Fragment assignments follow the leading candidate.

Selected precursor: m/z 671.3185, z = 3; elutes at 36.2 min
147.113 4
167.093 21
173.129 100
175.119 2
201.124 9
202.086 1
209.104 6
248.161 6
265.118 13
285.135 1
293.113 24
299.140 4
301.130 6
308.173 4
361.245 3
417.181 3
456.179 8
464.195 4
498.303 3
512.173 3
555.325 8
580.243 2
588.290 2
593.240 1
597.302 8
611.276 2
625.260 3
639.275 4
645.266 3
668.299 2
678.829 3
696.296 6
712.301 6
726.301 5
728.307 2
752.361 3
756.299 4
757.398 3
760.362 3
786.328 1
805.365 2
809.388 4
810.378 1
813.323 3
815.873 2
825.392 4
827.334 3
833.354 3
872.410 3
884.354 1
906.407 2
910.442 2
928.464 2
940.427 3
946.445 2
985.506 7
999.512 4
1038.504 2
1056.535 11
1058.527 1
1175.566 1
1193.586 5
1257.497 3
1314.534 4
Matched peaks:
- 173.129: a2
- 293.113: internal-YE
- 265.118: internal-YE-CO
- 1056.535: y9
- 201.124: b2
- 597.302: y10 2+
- 456.179: internal-YEY
- 555.325: y4
- 985.506: y8
- 248.161: y2
- 209.104: internal-HA
- 301.130: internal-YH
- 1193.586: y10
- 308.173: internal-H(+57.02)L
- 464.195: internal-YYH
- 147.113: y1
- 872.410: y7
- 678.829: y11 2+
- 361.245: y3
- 760.362: y12 2+
- 512.173: internal-DSDH(+57.02)
- 815.873: y13-H2O 2+
- 906.407: y14 2+
- 588.290: y10-H2O 2+
- 1175.566: y10-H2O
Top hit: SIYEYYHALDSDH(+57.02)LTK
Confidence: 55%
Other possibilities: SIYEYYHALDSD(+57.02)HLTK (15%)
Precursor neutral mass: 2010.934 Da

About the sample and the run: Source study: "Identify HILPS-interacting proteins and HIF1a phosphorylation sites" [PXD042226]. Material from Homo sapiens was analysed. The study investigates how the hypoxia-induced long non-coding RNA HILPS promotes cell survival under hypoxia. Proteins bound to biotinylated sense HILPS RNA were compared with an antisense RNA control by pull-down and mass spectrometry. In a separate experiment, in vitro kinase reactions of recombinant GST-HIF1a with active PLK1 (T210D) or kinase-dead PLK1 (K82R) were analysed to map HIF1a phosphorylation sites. Sample conditions: material: in vitro kinase reaction (recombinant GST-HIF1a); treatment: kinase: PLK1 K82R (kinase-dead control). Digestion: trypsin. Acquisition details: instrument Q Exactive, fragmentation HCD.